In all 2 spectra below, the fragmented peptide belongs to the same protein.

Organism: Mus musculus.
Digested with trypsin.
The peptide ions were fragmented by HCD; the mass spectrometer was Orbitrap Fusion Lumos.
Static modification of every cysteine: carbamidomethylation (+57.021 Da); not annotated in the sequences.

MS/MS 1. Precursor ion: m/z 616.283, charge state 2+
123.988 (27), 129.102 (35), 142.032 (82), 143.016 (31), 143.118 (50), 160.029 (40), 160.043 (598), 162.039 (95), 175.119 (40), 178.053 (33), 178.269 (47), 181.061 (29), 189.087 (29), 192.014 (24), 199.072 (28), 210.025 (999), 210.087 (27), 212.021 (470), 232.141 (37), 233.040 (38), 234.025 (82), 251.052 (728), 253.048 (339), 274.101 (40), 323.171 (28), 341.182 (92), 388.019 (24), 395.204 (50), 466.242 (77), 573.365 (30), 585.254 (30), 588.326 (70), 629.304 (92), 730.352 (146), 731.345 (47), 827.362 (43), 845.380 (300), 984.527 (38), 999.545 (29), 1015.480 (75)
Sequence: ESGIDTYAYGR, 99%
Peak identities:
- 175.12: y1+
- 189.09: a2+
- 199.07: b2-H2O+
- 232.14: y2+
- 274.10: b3+
- 395.20: y3+
- 466.24: y4+
- 585.25: b6-H2O+
- 629.30: y5+
- 730.35: y6+
- 827.36: y7-H2O+
- 845.38: y7+
- 1015.48: y9+

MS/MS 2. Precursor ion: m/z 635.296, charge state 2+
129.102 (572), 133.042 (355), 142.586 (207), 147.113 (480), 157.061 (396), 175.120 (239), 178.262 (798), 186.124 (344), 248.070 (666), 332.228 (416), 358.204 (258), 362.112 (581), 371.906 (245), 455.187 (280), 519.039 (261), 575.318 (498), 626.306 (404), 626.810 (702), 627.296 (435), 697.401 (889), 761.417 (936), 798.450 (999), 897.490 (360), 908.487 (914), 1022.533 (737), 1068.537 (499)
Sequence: CSNFSVQDGKK, 99%
Peak identities:
- 129.10: y1-H2O+
- 133.04: a1+
- 147.11: y1+
- 186.12: int. GK
- 248.07: b2+
- 332.23: y3+
- 362.11: b3+
- 575.32: y5+
- 761.42: y7+
- 908.49: y8+
- 1022.53: y9+

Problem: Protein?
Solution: Meiosis-specific coiled-coil domain-containing protein MEIOC (Meioc, A2AG06).

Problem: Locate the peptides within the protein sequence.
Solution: ESGIDTYAYGR (287-297), CSNFSVQDGKK (347-357).

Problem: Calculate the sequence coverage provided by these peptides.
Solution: 2% coverage, from 22 of 965 residues.